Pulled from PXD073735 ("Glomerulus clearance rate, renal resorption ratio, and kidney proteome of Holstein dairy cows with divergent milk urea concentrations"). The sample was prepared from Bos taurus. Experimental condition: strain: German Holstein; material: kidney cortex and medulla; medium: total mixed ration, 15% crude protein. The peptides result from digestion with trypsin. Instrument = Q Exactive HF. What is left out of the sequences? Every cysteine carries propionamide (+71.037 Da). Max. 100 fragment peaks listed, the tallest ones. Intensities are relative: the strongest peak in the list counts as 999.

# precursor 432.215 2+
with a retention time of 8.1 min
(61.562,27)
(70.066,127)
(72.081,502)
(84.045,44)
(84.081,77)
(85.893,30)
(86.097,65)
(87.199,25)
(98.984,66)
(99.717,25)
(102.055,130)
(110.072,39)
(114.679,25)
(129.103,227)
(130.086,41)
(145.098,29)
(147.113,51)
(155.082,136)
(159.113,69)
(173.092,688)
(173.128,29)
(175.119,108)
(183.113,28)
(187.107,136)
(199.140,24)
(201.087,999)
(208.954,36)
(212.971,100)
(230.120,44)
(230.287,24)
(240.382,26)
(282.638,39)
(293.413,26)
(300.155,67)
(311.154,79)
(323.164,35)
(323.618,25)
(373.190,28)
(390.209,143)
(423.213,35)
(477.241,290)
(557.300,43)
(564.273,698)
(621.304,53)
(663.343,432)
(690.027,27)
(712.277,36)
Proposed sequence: AEVSSGSAR - confident
PTMs: none | From protein: Adenylate kinase isoenzyme 1 (AK1, P00570) | Residues: 45-53 | Species: Bos taurus | Precursor neutral mass: 862.415 Da | Order taken from the database: A1-E2, G6-A8
What each peak is: b2 = 201.087 | y6 = 564.273 | a2 = 173.092 | V immonium = 72.081 | y7 = 663.343 | y5 = 477.241 | y4 = 390.209 | internal VS = 187.107 | E immonium = 102.055 | y1 = 175.119 | internal VS-CO = 159.113 | b3 = 300.155 | y5-H2O 2+ = 230.120 | E-H2O immonium = 84.045 | y6 2+ = 282.638 | prec-H2O 2+ = 423.213